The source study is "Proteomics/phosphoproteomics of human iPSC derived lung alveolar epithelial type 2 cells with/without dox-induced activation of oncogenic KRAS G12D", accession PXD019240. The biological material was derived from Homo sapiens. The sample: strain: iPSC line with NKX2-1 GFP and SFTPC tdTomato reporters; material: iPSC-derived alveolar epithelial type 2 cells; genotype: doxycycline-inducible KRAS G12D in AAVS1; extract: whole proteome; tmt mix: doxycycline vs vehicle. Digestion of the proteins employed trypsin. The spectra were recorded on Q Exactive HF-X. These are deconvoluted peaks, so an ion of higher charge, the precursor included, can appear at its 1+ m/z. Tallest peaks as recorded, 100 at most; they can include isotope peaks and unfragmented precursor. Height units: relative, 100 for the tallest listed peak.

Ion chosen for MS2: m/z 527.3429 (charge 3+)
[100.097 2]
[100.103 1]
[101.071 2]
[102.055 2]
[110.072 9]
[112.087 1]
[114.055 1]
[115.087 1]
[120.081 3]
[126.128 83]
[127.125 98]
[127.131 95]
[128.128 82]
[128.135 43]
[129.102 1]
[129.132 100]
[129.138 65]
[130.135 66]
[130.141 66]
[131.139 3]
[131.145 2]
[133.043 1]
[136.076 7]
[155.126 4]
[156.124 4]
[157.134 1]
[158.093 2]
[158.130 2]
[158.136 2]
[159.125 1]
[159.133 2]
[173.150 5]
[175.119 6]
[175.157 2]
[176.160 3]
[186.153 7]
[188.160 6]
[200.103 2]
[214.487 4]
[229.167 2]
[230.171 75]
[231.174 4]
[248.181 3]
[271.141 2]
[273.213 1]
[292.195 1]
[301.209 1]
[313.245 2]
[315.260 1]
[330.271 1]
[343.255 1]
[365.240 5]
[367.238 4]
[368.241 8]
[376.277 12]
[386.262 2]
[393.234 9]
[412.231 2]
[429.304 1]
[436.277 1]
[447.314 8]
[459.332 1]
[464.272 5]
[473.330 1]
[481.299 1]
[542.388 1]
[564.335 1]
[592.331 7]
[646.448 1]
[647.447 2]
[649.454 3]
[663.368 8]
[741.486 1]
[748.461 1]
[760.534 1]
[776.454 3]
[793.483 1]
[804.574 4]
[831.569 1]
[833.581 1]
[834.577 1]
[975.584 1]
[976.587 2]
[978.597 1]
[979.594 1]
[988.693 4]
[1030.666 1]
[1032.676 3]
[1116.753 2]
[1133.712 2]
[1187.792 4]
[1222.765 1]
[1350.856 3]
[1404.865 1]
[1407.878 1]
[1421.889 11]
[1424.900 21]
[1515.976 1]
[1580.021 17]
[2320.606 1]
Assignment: [TMT6plex]-YAQAIK[TMT6plex]AK[TMT6plex]
Estimated confidence: firm
Not ruled out: none in contention
Modified residues: a TMT 6/10/11-plex tag on the N-terminus, a TMT 6/10/11-plex tag on K6 and a TMT 6/10/11-plex tag on K8
Elemental formula: C65[13C]12H129N14[15N]3O17
Precursor mass error: +0.2 ppm
Share of listed intensity explained: 84%
Cleavages seen: 7 of 7
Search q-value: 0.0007
Protein match: General transcription factor II-I (GTF2I, P78347)
Residues the ladder does not order: none
Ion assignments: reporter (129.13), reporter (127.13), reporter (127.13), reporter (126.13), reporter (128.13), intact tag (230.17), reporter (130.14), reporter (130.14), reporter (129.14), reporter (128.14), precursor (1580.02), y1 (376.28), b1 (393.23), y2 (447.31), b4 (663.37), b3 (592.33), imm. Y (136.08), b2 (464.27), a1 (365.24), y7 (1187.79), y5 (988.69), intact tag 13C (231.17), y3 (804.57), b5 (776.45), reporter (131.14), y6 (1116.75), reporter (131.15), b6 (1133.71), internal AQA (271.14), imm. Q (101.07), a3 (564.34), y4^2 (459.33), a2 (436.28), internal AIK[TMT6plex] (542.39), y2-H2O (429.30), a5 (748.46)